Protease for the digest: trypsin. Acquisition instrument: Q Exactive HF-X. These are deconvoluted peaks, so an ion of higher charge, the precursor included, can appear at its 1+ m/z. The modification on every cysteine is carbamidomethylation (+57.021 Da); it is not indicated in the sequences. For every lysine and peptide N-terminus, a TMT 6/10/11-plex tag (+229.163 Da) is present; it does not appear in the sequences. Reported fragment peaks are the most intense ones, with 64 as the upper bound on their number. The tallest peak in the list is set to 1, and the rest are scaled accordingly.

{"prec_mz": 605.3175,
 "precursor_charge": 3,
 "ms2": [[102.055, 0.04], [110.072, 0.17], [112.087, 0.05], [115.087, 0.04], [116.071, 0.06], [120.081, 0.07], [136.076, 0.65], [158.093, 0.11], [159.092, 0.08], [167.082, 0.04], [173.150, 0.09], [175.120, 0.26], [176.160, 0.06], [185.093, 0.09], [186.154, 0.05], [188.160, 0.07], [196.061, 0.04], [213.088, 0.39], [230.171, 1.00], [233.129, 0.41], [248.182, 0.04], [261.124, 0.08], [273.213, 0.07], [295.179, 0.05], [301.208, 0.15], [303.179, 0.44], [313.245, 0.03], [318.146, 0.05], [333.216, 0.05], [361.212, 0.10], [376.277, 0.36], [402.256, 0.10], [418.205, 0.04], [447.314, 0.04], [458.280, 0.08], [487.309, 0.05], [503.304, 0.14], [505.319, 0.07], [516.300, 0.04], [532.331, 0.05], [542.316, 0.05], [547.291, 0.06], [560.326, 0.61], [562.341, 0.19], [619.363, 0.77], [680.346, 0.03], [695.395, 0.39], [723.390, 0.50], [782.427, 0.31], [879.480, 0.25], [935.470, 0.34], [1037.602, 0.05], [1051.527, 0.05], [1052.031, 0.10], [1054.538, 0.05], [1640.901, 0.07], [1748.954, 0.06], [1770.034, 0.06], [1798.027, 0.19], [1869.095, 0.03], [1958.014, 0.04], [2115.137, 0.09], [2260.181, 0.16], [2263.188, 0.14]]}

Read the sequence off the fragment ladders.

The precursor at m/z 605.3175, charge 3+, has a neutral mass of 1812.931 Da.

y ladder, read from the C-terminal end, beginning with water plus a proton (19.018):
y1 376.277: +357.259 = K(+229.16)
y2 505.319: +129.042 = E
y3 562.341: +57.022 = G
y4 619.363: +57.022 = G
y5 782.427: +163.064 = Y
y6 879.480: +97.053 = P
The gap from the last y ion to the whole peptide (MH+) is 934.46, which corresponds to unidentified residues

The b ions, taken from the N-terminus, build up from a proton (1.007):
b1 301.208: +300.201 = A with the terminal +229.16
b2 402.256: +101.048 = T
b3 503.304: +101.048 = T
b4 560.326: +57.022 = G
b5 723.390: +163.064 = Y
b7 935.470: +212.080 = maybe D + P; order not shown

These singly charged ions give only part of the sequence: ATTGY{212.080}PYGGEK.

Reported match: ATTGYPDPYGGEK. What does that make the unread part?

Gap 212.080 -> PD (212.080)
The peptide's calculated mass is 1812.930 Da.

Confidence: confident
Fragment ions: {"102.055": "imm. E", "136.076": "imm. Y", "185.093": "internal PD-CO", "213.088": "internal PD", "230.171": "intact tag", "233.129": "internal YP-CO", "261.124": "internal YP", "273.213": "a1", "301.208": "b1", "318.146": "internal GYP", "376.277": "y1", "402.256": "b2", "487.309": "y2-H2O", "503.304": "b3", "505.319": "y2", "532.331": "a4", "542.316": "b4-H2O", "560.326": "b4", "562.341": "y3", "619.363": "y4", "695.395": "a5", "723.390": "b5", "782.427": "y5", "879.480": "y6", "935.470": "b7"}